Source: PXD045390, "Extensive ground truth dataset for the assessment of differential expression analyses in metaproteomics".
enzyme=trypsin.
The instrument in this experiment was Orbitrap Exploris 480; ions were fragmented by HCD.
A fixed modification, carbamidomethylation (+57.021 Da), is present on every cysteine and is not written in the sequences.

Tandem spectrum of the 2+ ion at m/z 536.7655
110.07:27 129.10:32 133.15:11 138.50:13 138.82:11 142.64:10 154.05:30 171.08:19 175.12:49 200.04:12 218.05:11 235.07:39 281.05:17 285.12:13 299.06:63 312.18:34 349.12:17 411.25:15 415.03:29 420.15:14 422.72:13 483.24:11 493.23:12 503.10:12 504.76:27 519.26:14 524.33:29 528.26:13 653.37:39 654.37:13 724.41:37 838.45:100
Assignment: SM(ox)NAEIVHR - confident
PTMs: oxidation on M2; Mass error: +3.1 ppm; Intensity explained: 60%; Cleavages seen: 7 of 8; Organism: Rhizobium johnstonii; Precursor neutral mass: 1071.516 Da; Order taken from the database: S1-M2
Ions assigned: 175.12 y1, 312.18 y2, 411.25 y3, 524.33 y4, 653.37 y5, 724.41 y6, 838.45 y7, 235.07 b2, 349.12 b3, 420.15 b4, 171.08 b2-CH4SO, 285.12 b3-CH4SO, 504.76 p-CH4SO++, 528.26 p-NH3++, 110.07 H immonium